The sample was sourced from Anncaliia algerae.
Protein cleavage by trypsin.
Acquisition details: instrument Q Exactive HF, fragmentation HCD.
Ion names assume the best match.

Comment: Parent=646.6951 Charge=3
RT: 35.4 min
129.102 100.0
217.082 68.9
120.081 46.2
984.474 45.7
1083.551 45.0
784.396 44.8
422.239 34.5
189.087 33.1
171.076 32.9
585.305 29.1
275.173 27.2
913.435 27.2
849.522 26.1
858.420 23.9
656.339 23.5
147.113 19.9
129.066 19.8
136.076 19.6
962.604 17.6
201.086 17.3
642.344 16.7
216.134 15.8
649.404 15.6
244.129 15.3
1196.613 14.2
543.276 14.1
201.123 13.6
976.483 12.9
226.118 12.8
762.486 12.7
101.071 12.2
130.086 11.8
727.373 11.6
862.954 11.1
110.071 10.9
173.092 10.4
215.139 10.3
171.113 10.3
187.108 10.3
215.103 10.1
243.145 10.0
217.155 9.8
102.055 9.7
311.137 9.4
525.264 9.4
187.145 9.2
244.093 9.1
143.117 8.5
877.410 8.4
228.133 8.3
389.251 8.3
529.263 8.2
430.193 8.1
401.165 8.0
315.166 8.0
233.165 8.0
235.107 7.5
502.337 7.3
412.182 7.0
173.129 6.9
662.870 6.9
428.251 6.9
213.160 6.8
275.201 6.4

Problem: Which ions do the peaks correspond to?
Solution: 147.113: y1, 389.251: y3, 502.337: y4, 649.404: y5, 762.486: y6, 849.522: y7, 962.604: y8, 216.134: b2, 877.410: b8, 976.483: b9, 129.102: y1-H2O, 130.086: y1-NH3, 101.071: immonium Q, 102.055: immonium E, 120.081: immonium F

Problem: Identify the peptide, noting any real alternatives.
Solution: SKAEFADQVLSLFINKK (secure, 99%)
Probably mixed in: TDVDADKIVAEGAAYFGAK [z=3] - 217.082: b2, 275.173: y3, 422.239: y4, 585.305: y5, 656.339: y6, 727.373: y7, 784.396: y8, 858.420: b8, 984.474: y10, 1083.551: y11